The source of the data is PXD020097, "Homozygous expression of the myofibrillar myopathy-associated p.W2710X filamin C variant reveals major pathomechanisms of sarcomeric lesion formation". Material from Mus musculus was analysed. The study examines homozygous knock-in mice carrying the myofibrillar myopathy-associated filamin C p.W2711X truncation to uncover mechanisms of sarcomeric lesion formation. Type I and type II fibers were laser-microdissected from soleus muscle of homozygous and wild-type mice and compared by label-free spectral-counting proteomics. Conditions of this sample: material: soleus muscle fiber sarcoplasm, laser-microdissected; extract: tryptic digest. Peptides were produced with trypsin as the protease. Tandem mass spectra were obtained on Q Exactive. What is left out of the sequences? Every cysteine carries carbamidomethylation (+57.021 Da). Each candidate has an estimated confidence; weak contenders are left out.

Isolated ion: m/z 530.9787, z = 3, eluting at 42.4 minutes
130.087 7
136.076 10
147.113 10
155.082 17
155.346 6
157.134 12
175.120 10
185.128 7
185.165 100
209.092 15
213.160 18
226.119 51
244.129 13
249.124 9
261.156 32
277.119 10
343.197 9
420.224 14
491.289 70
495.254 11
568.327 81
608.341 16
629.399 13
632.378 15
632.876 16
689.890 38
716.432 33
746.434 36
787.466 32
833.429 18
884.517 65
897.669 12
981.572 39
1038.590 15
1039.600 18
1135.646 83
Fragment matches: 147.11 (y1 +K) | 261.16 (y2 +N) | 629.40 (y5 +VK[Formyl]I) | 716.43 (y6 +S) | 787.47 (y7 +A) | 884.52 (y8 +P) | 981.57 (y9 +P) | 491.29 (y9++) | 1038.59 (y10 +G) | 1135.65 (y11 +P) | 568.33 (y11++) | 632.38 (y12++ +K) | 689.89 (y13++ +D) | 746.43 (y14++ +L) | 213.16 (b2 +VL) | 130.09 (y1-NH3) | 244.13 (y2-NH3) | 185.17 (a2) | 155.08 (internal-PG) | 343.20 (internal-SVK[Formyl]) | 420.22 (internal-PGPPA) | 608.34 (internal-PPASVK[Formyl]) | 632.88 (y12++ isotope) | 1039.60 (y10 isotope)
Candidates, best first:
1) VLDKPGPPASVK[Formyl]INK (40%)
2) VLDKPGPPAS[Formyl]VKINK (10%)
3) another sequence or form (50%)
Too few site-determining ions to place the modification firmly.